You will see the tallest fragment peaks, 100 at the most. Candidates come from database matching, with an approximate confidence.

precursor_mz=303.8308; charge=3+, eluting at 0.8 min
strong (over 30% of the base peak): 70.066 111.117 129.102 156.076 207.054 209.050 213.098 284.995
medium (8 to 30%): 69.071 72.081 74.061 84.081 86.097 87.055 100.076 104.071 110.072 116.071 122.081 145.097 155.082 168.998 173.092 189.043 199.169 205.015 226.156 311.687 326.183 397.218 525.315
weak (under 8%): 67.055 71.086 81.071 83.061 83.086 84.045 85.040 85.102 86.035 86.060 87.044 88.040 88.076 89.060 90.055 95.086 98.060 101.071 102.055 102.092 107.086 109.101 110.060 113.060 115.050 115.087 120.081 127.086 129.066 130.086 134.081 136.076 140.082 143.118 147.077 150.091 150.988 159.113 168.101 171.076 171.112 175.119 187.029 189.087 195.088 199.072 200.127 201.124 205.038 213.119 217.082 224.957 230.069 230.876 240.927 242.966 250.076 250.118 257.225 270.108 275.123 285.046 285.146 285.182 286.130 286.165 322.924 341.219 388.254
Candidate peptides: {"ATDPKAIGH": "secure, 99%"}
Mods: none
Formula: C39H64N12O13
Calculated mass: 908.4716 Da
Mass error: -1.1 ppm
Matched intensity: 36%
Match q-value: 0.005
Protein's organism: Homo sapiens
Annotated peaks: 70.066 -> immonium P | 74.061 -> immonium T | 84.081 -> immonium K-NH3 | 86.097 -> immonium L/I | 88.040 -> immonium D | 110.072 -> immonium H | 145.097 -> a2 | 155.082 -> b2-H2O | 156.076 -> y1 | 173.092 -> b2 | 195.088 -> y2-H2O | 213.098 -> y2 | 270.108 -> b3-H2O | 311.687 -> y6^2 | 326.183 -> y3 | 397.218 -> y4 | 525.315 -> y5

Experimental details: Material from Homo sapiens was analysed. Sample details: material: kidney tumour tissue; clinical group: renal cell carcinoma; extract: HLA class I immunopeptides (W6/32 immunoprecipitation); fraction: 9. Peptides analyzed as is, no protease digest. Acquisition was done on Q Exactive HF.